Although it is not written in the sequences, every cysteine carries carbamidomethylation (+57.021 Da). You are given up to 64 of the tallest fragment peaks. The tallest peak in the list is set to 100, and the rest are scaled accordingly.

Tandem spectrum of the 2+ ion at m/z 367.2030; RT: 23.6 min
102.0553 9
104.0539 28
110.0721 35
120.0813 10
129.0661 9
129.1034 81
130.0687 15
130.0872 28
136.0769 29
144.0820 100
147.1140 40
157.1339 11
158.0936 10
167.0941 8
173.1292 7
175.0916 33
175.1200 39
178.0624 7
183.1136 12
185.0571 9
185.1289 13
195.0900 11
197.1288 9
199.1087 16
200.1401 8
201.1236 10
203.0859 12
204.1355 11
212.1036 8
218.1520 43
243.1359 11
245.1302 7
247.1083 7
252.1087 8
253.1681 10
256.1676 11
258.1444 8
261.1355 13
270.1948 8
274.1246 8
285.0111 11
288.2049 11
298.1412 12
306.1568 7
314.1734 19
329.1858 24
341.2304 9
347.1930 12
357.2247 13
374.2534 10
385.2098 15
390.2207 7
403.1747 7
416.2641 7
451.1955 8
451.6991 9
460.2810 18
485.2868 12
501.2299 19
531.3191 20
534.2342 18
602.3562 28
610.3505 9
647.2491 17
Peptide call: MAALEAK (confidence 99%)
PTMs: none
Matched intensity: 42%
Bond coverage: 6 of 6
Protein: Lupus La protein (SSB, P05455)
Residues: 10-16
Organism: Homo sapiens
Neutral mass: 732.391 Da
Fragment assignments: y1 147.11; y2 218.15; y3 347.19; y4 460.28; y5 531.32; y6 602.36; b2 203.09; b3 274.12; y1-H2O 129.10; y1-NH3 130.09; y2-H2O 200.14; y2-NH3 201.12; y3-H2O 329.19; a2 175.09; internal AAL 256.17; internal ALE 314.17; internal AALE 385.21; Imm-E 102.06; Imm-M 104.05

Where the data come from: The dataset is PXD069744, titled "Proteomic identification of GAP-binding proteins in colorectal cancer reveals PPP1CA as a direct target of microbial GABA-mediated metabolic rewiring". Source species: Homo sapiens. Experimental condition: strain: RKO; material: cell lysate; health: colorectal cancer; treatment: glyceraldehyde 3-phosphate. For digestion, trypsin was used. Spectra were acquired by HCD fragmentation; the instrument was Orbitrap Fusion Lumos.